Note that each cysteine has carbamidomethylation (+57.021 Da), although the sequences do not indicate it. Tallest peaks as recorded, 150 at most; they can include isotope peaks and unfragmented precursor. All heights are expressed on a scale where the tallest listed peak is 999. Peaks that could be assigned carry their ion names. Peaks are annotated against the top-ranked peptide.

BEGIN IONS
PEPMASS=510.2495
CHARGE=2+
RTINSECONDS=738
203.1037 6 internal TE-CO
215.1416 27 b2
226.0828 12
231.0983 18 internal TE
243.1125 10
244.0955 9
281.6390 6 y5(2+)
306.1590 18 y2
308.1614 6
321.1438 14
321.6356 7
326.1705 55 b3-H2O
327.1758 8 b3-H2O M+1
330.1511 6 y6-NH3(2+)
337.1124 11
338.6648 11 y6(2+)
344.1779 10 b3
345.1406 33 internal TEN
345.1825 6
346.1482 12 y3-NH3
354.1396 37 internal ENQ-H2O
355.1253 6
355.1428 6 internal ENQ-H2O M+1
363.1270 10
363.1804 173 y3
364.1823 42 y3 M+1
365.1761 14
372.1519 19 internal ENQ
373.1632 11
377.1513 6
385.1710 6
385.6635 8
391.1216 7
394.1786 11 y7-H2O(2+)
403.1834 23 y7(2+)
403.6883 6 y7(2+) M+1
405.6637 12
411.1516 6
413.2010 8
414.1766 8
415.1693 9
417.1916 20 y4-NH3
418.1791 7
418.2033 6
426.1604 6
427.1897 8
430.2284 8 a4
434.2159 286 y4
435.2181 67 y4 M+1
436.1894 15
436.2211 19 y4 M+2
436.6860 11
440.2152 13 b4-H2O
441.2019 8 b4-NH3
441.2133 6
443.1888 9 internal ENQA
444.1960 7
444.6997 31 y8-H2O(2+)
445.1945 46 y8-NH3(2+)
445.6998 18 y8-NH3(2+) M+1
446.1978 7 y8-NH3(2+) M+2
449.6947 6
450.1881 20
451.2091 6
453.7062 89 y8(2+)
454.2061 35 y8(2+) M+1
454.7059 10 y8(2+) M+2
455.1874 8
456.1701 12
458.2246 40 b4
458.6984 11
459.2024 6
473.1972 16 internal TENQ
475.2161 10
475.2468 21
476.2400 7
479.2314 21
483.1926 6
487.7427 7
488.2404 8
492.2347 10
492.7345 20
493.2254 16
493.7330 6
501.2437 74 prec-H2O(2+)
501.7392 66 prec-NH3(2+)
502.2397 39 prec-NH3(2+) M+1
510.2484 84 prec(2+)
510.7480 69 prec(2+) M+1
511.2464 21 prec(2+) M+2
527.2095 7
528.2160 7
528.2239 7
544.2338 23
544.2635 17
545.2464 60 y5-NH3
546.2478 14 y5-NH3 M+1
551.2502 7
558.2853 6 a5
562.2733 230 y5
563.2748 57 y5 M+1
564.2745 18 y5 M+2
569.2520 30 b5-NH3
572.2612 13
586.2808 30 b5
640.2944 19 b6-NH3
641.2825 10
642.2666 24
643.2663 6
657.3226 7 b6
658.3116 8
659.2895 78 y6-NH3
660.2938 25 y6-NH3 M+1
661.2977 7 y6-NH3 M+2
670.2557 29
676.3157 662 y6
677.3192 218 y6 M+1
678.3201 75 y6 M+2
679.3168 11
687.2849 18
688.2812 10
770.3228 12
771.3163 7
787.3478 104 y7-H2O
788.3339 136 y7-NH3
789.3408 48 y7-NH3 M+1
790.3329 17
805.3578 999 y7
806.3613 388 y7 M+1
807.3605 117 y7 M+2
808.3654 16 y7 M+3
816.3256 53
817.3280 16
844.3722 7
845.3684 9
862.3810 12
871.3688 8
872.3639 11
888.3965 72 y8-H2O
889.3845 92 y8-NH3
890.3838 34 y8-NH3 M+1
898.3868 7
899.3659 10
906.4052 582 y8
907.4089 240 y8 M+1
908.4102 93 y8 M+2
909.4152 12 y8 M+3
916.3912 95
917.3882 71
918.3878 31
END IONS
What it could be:
* LTENQAGMR	0.99
Modifications: none; Calculated monoisotopic mass: 1018.4866 Da; Precursor error: -2.1 ppm; Cleavages seen: 7 of 8; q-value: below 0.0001; Observed mass: 1018.484 Da; Order not shown by the fragments: M8-R9

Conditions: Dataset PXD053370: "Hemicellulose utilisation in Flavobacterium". The sample was sourced from Flavobacterium sp. F52. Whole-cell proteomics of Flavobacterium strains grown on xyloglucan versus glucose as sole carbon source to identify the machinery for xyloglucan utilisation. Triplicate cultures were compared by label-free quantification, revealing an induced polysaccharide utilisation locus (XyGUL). The sample: strain: DSM2064 (UW101); material: whole cells; medium: minimal A medium with xyloglucan. The protease here was trypsin. The instrument was Orbitrap Fusion.